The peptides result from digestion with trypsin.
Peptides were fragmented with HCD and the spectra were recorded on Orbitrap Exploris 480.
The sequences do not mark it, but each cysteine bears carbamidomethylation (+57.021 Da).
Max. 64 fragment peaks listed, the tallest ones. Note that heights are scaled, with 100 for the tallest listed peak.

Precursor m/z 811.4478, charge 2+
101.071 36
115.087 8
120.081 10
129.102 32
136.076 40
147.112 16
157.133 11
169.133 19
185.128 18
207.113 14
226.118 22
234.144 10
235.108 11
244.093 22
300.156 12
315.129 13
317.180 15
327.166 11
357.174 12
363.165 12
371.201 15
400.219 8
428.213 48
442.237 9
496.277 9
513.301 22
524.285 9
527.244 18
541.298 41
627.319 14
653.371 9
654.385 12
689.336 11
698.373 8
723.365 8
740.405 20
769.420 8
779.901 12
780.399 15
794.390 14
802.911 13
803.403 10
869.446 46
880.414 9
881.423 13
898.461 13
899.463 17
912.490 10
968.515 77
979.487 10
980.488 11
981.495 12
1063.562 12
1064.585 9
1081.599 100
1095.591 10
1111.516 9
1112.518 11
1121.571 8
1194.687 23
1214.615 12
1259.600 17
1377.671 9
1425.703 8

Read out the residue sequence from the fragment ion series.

Precursor: m/z 811.4478; charge: 2+; neutral mass: 1620.881 Da.

For the y series, read from the C-terminus and start from water plus a proton (19.018):
y1 147.112: +128.094 = K
y2 234.144: +87.032 = S
y3 371.201: +137.057 = H
y4 442.237: +71.036 = A
y6 627.319: +185.082 = tentatively A + N, or G + Q, order unknown
y7 740.405: +113.086 = L/I
y8 869.446: +129.041 = E
y9 968.515: +99.069 = V
y10 1081.599: +113.084 = L/I
y11 1194.687: +113.088 = L/I
Mass difference, last y ion to MH+: 427.20 = a gap that this step does not resolve

Starting from a proton (1.007), the b series reads from the N-terminus:
b2 185.128: +184.121 = tentatively A + L/I, order unknown
b3 300.156: +115.028 = D
b4 428.213: +128.057 = Q
b5 541.298: +113.085 = L/I
b6 654.385: +113.087 = L/I

Sequence with mass gaps: <gap 184.121>DQLLVEL<gap 185.082>AHSK. I and L are not distinguished.

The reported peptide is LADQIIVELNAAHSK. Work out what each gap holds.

LA accounts for the 184.121 gap (calc. 184.121).
NA accounts for the 185.082 gap (calc. 185.080).
Calculated mass 1620.884 Da; observed 1620.881 Da.

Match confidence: 99%
Peak labels:
| m/z | ion |
|---|---|
| 101.071 | imm Q |
| 129.102 | y1-H2O |
| 147.112 | y1 |
| 157.133 | a2 |
| 185.128 | b2 |
| 234.144 | y2 |
| 244.093 | internal DQ |
| 300.156 | b3 |
| 315.129 | internal ADQ |
| 357.174 | internal DQI |
| 371.201 | y3 |
| 400.219 | a4 |
| 428.213 | b4 |
| 442.237 | y4 |
| 513.301 | a5 |
| 541.298 | b5 |
| 627.319 | y6 |
| 654.385 | b6 |
| 740.405 | y7 |
| 869.446 | y8 |
| 968.515 | y9 |
| 1081.599 | y10 |
| 1194.687 | y11 |